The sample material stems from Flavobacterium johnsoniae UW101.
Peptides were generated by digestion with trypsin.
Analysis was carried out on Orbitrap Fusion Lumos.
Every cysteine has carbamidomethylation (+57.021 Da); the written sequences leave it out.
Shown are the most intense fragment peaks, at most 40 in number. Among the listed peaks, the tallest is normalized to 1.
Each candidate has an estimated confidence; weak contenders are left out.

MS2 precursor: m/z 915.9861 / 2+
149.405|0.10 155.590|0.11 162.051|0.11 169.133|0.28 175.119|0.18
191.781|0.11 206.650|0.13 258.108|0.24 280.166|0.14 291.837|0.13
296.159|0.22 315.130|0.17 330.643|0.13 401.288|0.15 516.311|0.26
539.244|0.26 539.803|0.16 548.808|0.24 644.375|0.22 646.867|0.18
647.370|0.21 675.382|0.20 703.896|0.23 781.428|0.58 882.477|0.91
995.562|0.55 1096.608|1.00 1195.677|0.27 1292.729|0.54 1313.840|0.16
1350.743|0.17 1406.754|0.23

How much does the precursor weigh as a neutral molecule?
Mass (neutral) 1829.958 Da, computed as (m/z − 1.00728) × 2.

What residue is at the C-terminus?
Arginine, symbol R.

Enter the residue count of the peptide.
17 residues long.

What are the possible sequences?
1. [Gln->pyro-Glu]-QIAEGGPVTITHQDIIR (secure)

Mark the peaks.
y1 at 175.119; AEG internal at 258.108; b3 at 296.159; AEGG internal at 315.130; y3 at 401.288; y4 at 516.311; b6 at 539.244; y9-18^2 at 539.803; y9^2 at 548.808; y5 at 644.375; y11^2 at 646.867; y11^2 isotope at 647.370; y12^2 at 675.382; y13^2 at 703.896; y6 at 781.428; y7 at 882.477; y8 at 995.562; y9 at 1096.608; y10 at 1195.677; y11 at 1292.729

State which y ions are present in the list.
y1, y3, y4, y5, y6, y7, y8, y9, y10, y11, y12 and y13.

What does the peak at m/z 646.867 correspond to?
m/z 646.867 represents y11^2, namely the last 11 residues (PVTITHQDIIR), charge 2+.

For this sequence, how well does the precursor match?
The mass error is -3.2 ppm, as the calculated m/z is 915.9891.

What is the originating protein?
Polysaccharide biosynthesis protein CapD (Fjoh_0328, A5FN62), residues 456 to 472.